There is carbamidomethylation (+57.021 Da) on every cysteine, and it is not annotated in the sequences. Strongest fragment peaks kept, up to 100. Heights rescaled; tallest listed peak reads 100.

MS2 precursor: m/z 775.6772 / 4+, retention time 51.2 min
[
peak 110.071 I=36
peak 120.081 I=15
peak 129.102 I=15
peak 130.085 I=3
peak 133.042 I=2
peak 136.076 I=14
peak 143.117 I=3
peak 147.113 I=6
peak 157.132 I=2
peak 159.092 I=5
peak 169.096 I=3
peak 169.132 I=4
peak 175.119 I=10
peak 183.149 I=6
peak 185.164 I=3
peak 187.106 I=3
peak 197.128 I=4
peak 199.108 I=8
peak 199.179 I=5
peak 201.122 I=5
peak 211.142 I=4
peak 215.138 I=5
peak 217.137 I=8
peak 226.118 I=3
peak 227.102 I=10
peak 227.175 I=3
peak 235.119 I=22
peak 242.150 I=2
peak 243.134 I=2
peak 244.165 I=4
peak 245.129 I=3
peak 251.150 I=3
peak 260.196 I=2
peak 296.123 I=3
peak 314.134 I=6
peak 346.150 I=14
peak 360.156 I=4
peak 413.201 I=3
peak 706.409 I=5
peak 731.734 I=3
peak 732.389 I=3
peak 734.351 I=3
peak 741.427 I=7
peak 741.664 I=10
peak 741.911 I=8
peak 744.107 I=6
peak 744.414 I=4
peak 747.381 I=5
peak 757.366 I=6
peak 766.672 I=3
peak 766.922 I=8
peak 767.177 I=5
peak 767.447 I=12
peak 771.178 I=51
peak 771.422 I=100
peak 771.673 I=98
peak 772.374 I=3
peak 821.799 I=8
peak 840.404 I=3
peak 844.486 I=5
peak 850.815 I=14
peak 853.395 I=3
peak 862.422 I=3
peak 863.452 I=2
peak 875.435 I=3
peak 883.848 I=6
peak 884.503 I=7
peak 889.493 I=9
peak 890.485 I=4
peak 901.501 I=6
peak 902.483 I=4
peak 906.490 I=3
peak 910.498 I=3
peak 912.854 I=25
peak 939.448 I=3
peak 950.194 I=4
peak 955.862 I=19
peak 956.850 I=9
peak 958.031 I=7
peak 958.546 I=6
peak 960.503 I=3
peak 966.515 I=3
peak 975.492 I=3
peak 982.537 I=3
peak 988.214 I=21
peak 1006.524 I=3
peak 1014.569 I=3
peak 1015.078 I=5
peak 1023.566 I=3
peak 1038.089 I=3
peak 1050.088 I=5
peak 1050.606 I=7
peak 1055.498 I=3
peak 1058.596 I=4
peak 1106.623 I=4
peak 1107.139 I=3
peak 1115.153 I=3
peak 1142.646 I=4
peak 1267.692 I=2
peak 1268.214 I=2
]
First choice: HPESVSYAIALLNGIRLYGRPINVQYR (confidence 99%)
Chemical formula: C141H223N41O38; Precursor error: +0.6 ppm; Backbone bonds with an ion: 13 of 26; Order not shown by the fragments: L11-R20, P21-N23, V24-Y26
Peak identities:
| m/z | ion |
|---|---|
| 175.119 | y1 |
| 889.493 | y7 |
| 1058.596 | y18(2+) |
| 1115.153 | y19(2+) |
| 767.447 | y20(3+) |
| 821.799 | y21(3+) |
| 850.815 | y22(3+) |
| 883.848 | y23(3+) |
| 912.854 | y24(3+) |
| 955.862 | y25(3+) |
| 988.214 | y26(3+) |
| 235.119 | b2 |
| 1055.498 | b10 |
| 1268.214 | b23(2+) |
| 844.486 | y14-NH3(2+) |
| 901.501 | y15-NH3(2+) |
| 958.031 | y16-NH3(2+) |
| 1014.569 | y17-NH3(2+) |
| 1050.088 | y18-NH3(2+) |
| 1106.623 | y19-NH3(2+) |
| 346.150 | b3-H2O |
| 853.395 | b8-H2O |
| 771.178 | precursor-H2O(4+) |
| 771.422 | precursor-NH3(4+) |
| 169.096 | int SV-H2O |
| 183.149 | int PI-CO |
| 187.106 | int SV |
| 199.108 | int PE-CO |
| 199.179 | int LL-CO |
| 211.142 | int PI |
| 227.102 | int PE |
| 227.175 | int LL |
| 296.123 | int PES-H2O |
| 314.134 | int PES |
| 413.201 | int PESV |
| 110.071 | imm H |
| 136.076 | imm Y |
| 771.673 | precursor-NH3(4+) M+1 |
| 1015.078 | y17-NH3(2+) M+1 |

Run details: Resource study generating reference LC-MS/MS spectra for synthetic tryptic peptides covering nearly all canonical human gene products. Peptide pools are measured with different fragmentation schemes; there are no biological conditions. The spectra were recorded with HCD fragmentation. These are synthetic peptides, not a digest.